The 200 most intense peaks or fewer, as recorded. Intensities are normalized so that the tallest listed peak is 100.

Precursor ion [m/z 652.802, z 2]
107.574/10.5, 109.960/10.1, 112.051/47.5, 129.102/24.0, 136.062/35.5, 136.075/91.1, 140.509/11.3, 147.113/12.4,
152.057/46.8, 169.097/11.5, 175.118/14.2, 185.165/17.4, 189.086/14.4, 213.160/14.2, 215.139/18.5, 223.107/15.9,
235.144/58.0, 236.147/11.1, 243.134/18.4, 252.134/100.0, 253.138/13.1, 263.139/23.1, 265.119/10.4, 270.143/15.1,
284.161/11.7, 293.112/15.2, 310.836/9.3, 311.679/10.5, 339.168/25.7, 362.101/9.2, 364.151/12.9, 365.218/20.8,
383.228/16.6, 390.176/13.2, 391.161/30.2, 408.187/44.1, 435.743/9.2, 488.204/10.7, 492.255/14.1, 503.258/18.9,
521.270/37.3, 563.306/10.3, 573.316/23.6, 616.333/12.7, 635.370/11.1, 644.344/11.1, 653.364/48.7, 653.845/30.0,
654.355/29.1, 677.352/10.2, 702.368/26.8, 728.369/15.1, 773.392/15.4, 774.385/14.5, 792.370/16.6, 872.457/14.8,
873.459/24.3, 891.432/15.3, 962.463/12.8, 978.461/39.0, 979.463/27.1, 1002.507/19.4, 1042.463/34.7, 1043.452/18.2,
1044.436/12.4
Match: VYSYDNAGIM(ox)R (99%)
Modifications: oxidation on M10; Theoretical neutral mass: 1303.5867 Da; Cleavages seen: 6 of 10; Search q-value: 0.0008; From protein: Disintegrin and metalloproteinase domain-containing protein 2 (Adam2, Q60718); Species: Mus musculus; Precursor neutral mass: 1303.589 Da; Order not fixed by the main ion series: V1-Y2, S3-Y4, G8-M10
Peaks accounted for:
136.08	imm Y
235.14	a2
978.46	y9-CH4SO
1042.46	y9
979.46	y9-CH4SO isotope
339.17	y6++
263.14	b2
1043.45	y9 isotope
792.37	y7
891.43	y8-CH4SO
728.37	y7-CH4SO
774.39	y7-H2O
175.12	y1
492.26	y4
236.15	a2 isotope
563.31	y5
677.35	y6

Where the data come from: Source organism: Mus musculus. Conditions of this sample: material: testis; treatment: immunoprecipitation with anti-SPPL2c beads; extract: 0.5% DDM lysate, on-bead tryptic digest. Digest: trypsin. Which instrument? Q Exactive HF.